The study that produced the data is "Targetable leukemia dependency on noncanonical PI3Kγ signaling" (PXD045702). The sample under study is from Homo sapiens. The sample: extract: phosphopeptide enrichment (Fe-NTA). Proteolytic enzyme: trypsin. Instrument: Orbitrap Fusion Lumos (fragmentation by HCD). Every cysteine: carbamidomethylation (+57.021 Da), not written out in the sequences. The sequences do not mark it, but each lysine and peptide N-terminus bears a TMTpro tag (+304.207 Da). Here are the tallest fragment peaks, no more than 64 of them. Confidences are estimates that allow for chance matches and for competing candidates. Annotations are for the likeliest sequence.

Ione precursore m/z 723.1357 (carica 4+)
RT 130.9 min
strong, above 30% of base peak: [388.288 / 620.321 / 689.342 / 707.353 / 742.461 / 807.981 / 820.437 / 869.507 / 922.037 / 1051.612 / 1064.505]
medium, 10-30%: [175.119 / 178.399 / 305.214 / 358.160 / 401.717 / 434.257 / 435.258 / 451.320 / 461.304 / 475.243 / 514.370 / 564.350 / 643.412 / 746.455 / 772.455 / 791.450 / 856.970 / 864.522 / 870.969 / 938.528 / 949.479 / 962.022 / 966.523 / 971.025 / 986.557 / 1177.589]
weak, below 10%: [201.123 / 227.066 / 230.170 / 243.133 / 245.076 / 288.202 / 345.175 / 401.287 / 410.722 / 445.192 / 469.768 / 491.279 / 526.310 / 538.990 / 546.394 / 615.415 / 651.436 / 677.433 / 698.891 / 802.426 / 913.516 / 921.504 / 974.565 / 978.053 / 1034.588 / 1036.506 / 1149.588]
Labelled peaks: [(175.119, "y1"), (201.123, "int(SL)"), (227.066, "int(ED-18)"), (243.133, "int(LE)"), (245.076, "int(ED)"), (288.202, "y2"), (305.214, "intact tag"), (358.160, "int(LED)"), (401.287, "y3"), (434.257, "b1"), (435.258, "y7(2+)"), (445.192, "int(SLED)"), (469.768, "y8-98(2+)"), (491.279, "b2"), (514.370, "y4"), (526.310, "y9-98(2+)"), (546.394, "int(KL)"), (564.350, "int(MK)"), (620.321, "b3"), (643.412, "y5"), (677.433, "int(LMK)"), (689.342, "b4-18"), (707.353, "b4"), (742.461, "y10-98(2+)"), (772.455, "y6"), (791.450, "y10(2+)"), (802.426, "b5-18"), (807.981, "y11-98(2+)"), (820.437, "b5"), (856.970, "y11(2+)"), (864.522, "y12-98(2+)"), (869.507, "y7"), (870.969, "b10(2+)"), (913.516, "y12(2+)"), (922.037, "y13-98(2+)"), (938.528, "y8-98"), (949.479, "b6"), (962.022, "b12-98(2+)"), (971.025, "y13(2+)"), (986.557, "y14-98(2+)"), (1036.506, "y8"), (1051.612, "y9-98"), (1064.505, "b7"), (1149.588, "y9"), (1177.589, "b8")]
Top candidate: EGESLEDLMKLS(+79.97)PEELLLR, 99%
Modifications: phosphorylation on S12 | Formula: C111[13C]14H212N25[15N]4O43PS | Explained intensity: 84% | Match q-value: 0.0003 | Protein match: Plastin-2 (LCP1, P13796) | Location: 254-272